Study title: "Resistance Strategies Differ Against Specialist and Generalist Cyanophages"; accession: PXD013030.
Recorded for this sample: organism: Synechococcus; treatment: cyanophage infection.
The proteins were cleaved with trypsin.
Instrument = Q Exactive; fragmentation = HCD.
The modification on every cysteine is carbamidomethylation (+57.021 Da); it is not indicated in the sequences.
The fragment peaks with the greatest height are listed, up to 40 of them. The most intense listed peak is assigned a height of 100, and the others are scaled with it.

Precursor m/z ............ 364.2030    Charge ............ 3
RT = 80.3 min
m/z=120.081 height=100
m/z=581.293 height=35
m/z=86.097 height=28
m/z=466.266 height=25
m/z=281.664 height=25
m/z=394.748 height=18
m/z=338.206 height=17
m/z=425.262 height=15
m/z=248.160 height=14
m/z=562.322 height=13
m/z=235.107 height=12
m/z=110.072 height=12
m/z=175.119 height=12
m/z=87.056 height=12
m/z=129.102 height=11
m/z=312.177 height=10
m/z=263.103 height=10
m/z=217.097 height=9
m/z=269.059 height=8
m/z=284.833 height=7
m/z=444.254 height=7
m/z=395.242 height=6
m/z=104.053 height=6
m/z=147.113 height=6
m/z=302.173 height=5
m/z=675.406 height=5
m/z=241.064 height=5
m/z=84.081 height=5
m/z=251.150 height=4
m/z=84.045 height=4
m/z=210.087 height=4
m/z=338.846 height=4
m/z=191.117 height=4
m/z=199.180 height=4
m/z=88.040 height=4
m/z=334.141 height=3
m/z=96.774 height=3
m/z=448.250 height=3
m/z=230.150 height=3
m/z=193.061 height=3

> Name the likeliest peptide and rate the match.
NGMLLHIHR
Conf.: 0.99

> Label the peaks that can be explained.
  175.12 y1+
  312.18 y2+
  425.26 y3+
  562.32 y4+
  281.66 y4++
  675.41 y5+
  338.21 y5++
  394.75 y6++
  87.06 a1+
  86.10 imm L/I
  104.05 imm M
  110.07 imm H

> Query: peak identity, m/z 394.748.
The peak at m/z 394.748 is assigned to y6++, which represents the last 6 residues (LLHIHR), charge 2+.